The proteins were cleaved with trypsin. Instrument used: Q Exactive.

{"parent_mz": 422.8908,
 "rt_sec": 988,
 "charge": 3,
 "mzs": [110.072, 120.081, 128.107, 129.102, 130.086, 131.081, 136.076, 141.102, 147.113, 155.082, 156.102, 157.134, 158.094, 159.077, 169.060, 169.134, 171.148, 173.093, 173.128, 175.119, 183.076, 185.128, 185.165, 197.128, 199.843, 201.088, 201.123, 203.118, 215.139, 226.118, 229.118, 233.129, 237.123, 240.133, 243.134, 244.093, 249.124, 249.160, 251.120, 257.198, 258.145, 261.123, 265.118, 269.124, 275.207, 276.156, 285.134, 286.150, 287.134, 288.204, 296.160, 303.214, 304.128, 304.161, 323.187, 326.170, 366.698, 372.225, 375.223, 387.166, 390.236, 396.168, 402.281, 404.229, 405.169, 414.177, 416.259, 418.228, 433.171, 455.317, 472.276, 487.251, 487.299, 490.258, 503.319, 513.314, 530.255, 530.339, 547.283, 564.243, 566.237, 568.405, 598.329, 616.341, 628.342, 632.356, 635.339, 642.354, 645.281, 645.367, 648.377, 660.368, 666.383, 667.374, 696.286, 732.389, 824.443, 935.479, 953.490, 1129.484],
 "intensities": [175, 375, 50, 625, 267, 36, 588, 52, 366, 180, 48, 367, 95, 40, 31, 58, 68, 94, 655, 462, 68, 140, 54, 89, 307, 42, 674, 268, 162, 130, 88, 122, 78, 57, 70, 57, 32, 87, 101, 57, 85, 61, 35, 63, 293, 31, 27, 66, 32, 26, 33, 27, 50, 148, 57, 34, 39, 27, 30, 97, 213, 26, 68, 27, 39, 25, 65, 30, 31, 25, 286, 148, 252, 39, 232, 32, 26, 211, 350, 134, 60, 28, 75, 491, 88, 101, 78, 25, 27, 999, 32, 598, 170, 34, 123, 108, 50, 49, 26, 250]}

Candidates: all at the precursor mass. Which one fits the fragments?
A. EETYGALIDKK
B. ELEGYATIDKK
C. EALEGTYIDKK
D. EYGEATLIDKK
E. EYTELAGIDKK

Selected: C, EALEGTYIDKK. Tally of matched b and y ions: 4 for A, 5 for B, 8 for C, 4 for D and 4 for E.

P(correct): 99%
Identified fragments: y1-18 = 129.102; immonium Y = 136.076; y1 = 147.113; y2 = 275.207; y1-17 = 130.086; y4 = 503.319; y3 = 390.236; y5 = 666.383; a2 = 173.093; b2-18 = 183.076; y2-18 = 257.198; y7 = 824.443; y8-18 = 935.479; b2 = 201.088; b3-18 = 296.160; y5-18 = 648.377; y3-18 = 372.225; y8 = 953.490